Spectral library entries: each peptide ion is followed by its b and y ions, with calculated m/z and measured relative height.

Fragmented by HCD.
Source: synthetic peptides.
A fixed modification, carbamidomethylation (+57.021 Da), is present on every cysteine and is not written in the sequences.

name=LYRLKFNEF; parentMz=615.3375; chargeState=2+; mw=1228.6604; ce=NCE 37
MZ | I(rel) | ion
166.086 | 639 | y1
277.155 | 150 | b2
337.721 | 40 | b5++
411.255 | 210 | b6++
433.256 | 849 | b3
468.277 | 200 | b7++
532.798 | 270 | b8++
546.340 | 330 | b4
674.435 | 999 | b5
684.335 | 50 | y5
821.503 | 470 | b6
935.546 | 589 | b7
953.520 | 170 | y7
1064.589 | 120 | b8
1116.584 | 200 | y8

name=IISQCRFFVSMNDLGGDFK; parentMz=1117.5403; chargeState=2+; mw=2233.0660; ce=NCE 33
MZ | I(rel) | ion
147.113 | 250 | y1
227.175 | 36 | b2
294.181 | 999 | y2
409.208 | 143 | y3
466.230 | 214 | y4
523.251 | 500 | y5
636.335 | 571 | y6
751.362 | 71 | y7
758.398 | 107 | b6
799.876 | 36 | b13++
865.405 | 178 | y8
996.445 | 143 | y9
1004.456 | 214 | y17++
1044.488 | 36 | b18++
1052.535 | 178 | b8
1060.998 | 71 | y18++
1083.478 | 285 | y10
1151.603 | 357 | b9
1182.546 | 71 | y11
1238.635 | 107 | b10
1369.676 | 143 | b11
1476.683 | 36 | y13
1483.719 | 71 | b12
1598.745 | 392 | b13
1940.899 | 107 | b17

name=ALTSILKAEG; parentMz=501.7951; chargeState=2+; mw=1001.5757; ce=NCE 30
MZ | I(rel) | ion
185.128 | 999 | b2
205.082 | 60 | y2
276.119 | 60 | y3
286.176 | 270 | b3
315.695 | 50 | y6++
373.208 | 70 | b4
404.214 | 569 | y4
409.735 | 100 | y8++
464.279 | 30 | b9++
466.277 | 30 | y9++
486.292 | 70 | b5
517.298 | 839 | y5
630.382 | 490 | y6
717.414 | 569 | y7
798.508 | 80 | b8
818.462 | 759 | y8

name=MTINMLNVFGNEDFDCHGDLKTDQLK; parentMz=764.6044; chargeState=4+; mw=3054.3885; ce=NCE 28
MZ | I(rel) | ion
147.113 | 103 | y1
233.095 | 216 | b2
260.197 | 51 | y2
388.255 | 113 | y3
423.258 | 103 | y7++
460.222 | 155 | b4
503.282 | 51 | y4
577.812 | 51 | y10++
591.263 | 175 | b5
604.330 | 196 | y5
645.623 | 51 | y16+++
657.827 | 134 | y11++
664.630 | 51 | y17+++
704.347 | 124 | b6
713.653 | 155 | y18+++
715.341 | 196 | y12++
732.425 | 82 | y6
746.676 | 41 | y19+++
784.690 | 41 | y20+++
788.875 | 278 | y13++
818.390 | 319 | b7
845.509 | 103 | y7
846.388 | 371 | y14++
910.910 | 216 | y15++
917.458 | 216 | b8
967.931 | 227 | y16++
996.442 | 999 | y17++
1017.557 | 134 | y9
1069.976 | 783 | y18++
1119.510 | 155 | y19++
1154.616 | 62 | y10
1176.532 | 144 | y20++
1233.074 | 41 | y21++
1314.647 | 82 | y11

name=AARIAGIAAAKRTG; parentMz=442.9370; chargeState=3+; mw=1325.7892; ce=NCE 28
MZ | I(rel) | ion
266.664 | 333 | y5++
302.182 | 599 | y6++
327.208 | 67 | b7++
333.188 | 133 | y3
337.701 | 866 | y7++
362.727 | 200 | b8++
398.245 | 67 | b9++
461.283 | 466 | y4
532.320 | 866 | y5
540.325 | 999 | b6
603.357 | 999 | y6
653.409 | 932 | b7
674.394 | 599 | y7
724.446 | 466 | b8
795.484 | 133 | b9

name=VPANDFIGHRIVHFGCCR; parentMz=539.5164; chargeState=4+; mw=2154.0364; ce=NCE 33
MZ | I(rel) | ion
175.119 | 160 | y1
197.128 | 190 | b2
268.166 | 30 | b3
350.139 | 180 | y5++
407.556 | 30 | b11+++
418.668 | 180 | y6++
466.893 | 40 | y11+++
468.202 | 40 | y7++
486.265 | 50 | b13+++
495.180 | 100 | y3
497.235 | 40 | b5
504.587 | 70 | y12+++
552.202 | 509 | y4
553.610 | 220 | y13+++
554.288 | 120 | b10++
591.952 | 180 | y14+++
602.795 | 130 | y9++
610.830 | 250 | b11++
629.967 | 519 | y15+++
653.646 | 989 | y16+++
660.365 | 80 | b12++
671.324 | 210 | y10++
685.997 | 509 | y17+++
699.270 | 460 | y5
699.835 | 999 | y11++
728.894 | 40 | b13++
756.377 | 519 | y12++
757.388 | 210 | b7
802.428 | 50 | b14++
829.911 | 350 | y13++
836.329 | 150 | y6
887.425 | 270 | y14++
935.397 | 60 | y7
944.446 | 340 | y15++
951.468 | 30 | b9
979.965 | 170 | y16++
1220.653 | 40 | b11